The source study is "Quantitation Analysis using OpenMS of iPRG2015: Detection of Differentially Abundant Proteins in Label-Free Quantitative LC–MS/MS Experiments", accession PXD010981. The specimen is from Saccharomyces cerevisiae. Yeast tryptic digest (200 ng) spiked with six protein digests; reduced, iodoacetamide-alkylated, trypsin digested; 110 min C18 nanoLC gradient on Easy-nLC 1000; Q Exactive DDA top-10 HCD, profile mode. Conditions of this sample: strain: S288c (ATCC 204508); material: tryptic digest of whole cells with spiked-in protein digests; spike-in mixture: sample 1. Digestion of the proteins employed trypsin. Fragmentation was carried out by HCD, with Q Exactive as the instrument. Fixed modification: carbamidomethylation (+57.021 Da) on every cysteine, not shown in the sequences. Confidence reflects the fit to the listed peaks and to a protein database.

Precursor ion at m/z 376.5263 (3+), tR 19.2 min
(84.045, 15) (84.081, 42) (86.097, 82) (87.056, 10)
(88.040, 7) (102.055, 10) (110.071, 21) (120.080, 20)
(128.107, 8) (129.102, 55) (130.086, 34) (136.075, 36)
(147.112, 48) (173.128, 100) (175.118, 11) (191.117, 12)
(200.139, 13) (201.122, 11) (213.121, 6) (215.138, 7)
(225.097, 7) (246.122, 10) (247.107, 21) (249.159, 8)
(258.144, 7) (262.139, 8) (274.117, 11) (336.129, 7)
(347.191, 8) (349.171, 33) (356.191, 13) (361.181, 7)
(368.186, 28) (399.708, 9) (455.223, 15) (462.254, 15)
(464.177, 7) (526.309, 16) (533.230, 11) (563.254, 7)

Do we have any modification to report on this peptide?
The answer is no.

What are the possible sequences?
SLESHQVAEK - very strong, 99%

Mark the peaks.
{"84.045": "immonium E-H2O", "84.081": "immonium K-NH3", "86.097": "immonium L/I", "102.055": "immonium E", "110.071": "immonium H", "129.102": "y1-H2O", "130.086": "y1-NH3", "147.112": "y1", "173.128": "a2", "201.122": "b2", "225.097": "SH internal", "258.144": "y2-H2O", "347.191": "y3", "356.191": "y6(2+)", "399.708": "y7(2+)", "455.223": "y8-H2O(2+)"}

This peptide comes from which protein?
Cu(2+) suppressing and bleomycin sensitive protein 1 (CUB1, Q08977), residues 303 to 312.

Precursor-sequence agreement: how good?
Error -4.2 ppm vs. calculated m/z 376.5279.

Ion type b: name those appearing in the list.
b2.

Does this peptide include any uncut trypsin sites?
Count: 0.